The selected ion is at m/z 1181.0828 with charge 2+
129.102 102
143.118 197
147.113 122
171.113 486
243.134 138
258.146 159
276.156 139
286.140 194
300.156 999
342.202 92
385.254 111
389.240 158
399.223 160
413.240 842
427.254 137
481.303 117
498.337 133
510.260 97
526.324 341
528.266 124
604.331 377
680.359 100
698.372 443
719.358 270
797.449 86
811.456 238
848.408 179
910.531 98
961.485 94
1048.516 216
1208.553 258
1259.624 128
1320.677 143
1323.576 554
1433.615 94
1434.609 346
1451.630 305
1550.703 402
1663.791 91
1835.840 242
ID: AVELLGDIVQN[+0.9840]C[+57.0215]SLEDSQIEK
Confidence: firm
Modifications: deamidation on N11 and carbamidomethylation on C12
Formula: C99H165N25O39S
Calculated monoisotopic mass: 2360.1417 Da
Precursor error: +3.9 ppm
Matched intensity: 89%
Bonds covered: 17 of 20
Protein: Cytochrome b-c1 complex subunit 1, mitochondrial (UQCRC1, P31930)
Species: Homo sapiens
Neutral mass: 2360.151 Da
Labelled peaks:
m/z 147.113: y1
m/z 276.156: y2
m/z 389.240: y3
m/z 604.331: y5
m/z 719.358: y6
m/z 848.408: y7
m/z 961.485: y8
m/z 1048.516: y9
m/z 1208.553: y10
m/z 1323.576: y11
m/z 1451.630: y12
m/z 1550.703: y13
m/z 1663.791: y14
m/z 1835.840: y16
m/z 171.113: b2
m/z 300.156: b3
m/z 413.240: b4
m/z 526.324: b5
m/z 698.372: b7
m/z 811.456: b8
m/z 910.531: b9
m/z 129.102: y1-H2O
m/z 258.146: y2-H2O
m/z 1433.615: y12-H2O
m/z 1434.609: y12-NH3
m/z 680.359: b7-H2O
m/z 143.118: a2
m/z 243.134: internal EL
m/z 286.140: internal LGD
m/z 342.202: internal VEL
m/z 399.223: internal LLGD

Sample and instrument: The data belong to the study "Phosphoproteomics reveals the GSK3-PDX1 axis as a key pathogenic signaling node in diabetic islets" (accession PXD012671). The study's record names Homo sapiens and Mus musculus. SDC lysis, single-step reduction/alkylation, tryptic digestion (iST); phosphopeptides enriched with TiO2 (EasyPhos); single-run LC-MS/MS without prefractionation on Q Exactive. Experimental condition: material: pancreatic islets. The sample was digested using trypsin. Measured on Q Exactive (HCD).